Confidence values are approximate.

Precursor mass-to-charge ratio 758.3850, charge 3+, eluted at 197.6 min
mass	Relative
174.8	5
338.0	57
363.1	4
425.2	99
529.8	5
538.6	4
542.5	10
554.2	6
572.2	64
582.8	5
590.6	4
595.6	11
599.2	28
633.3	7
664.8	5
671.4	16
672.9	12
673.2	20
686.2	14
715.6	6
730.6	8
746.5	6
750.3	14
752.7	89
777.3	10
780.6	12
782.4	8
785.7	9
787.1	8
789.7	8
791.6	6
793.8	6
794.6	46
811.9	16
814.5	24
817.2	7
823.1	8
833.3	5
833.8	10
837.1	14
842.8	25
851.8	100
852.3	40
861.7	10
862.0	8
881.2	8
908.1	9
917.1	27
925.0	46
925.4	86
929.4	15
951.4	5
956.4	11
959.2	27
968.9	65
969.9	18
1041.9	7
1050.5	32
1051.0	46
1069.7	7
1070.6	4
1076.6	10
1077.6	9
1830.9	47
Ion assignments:
338.0,y2
425.2,y3
572.2,y4
929.4,y7
1076.6,y8
538.6,y8^2
595.6,y9^2
542.5,b10^2
599.2,b11^2
673.2,b12^2
730.6,b13^2
794.6,b14^2
851.8,b15^2
925.4,b16^2
968.9,b17^2
1050.5,b18^2
554.2,y4-H2O
1830.9,b16-H2O
752.7,parent-H2O^3
Call: KVTSDNNVLLIFDEIFSYR (very strong, 99%)
Modified residues: none
Chemical formula: C104H161N25O32
Monoisotopic mass: 2272.1739 Da
Error: -17.9 ppm
Share of listed intensity explained: 59%
Bond coverage: 9 of 18
Protein match: Pat: predicted phenylalanine aminotransferase (pat, K0NGE6)
Organism: Desulfobacula toluolica
Neutral mass: 2272.133 Da
Order not fixed by the main ion series: K1-L10

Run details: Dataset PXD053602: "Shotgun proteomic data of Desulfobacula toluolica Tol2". The sample was obtained from Desulfobacula toluolica Tol2. The sample: strain: Tol2; material: cells. Peptides were produced with trypsin as the protease. Which instrument? Bruker Daltonics amaZon series. Low-resolution MS/MS; allow 0.5 m/z on fragment masses.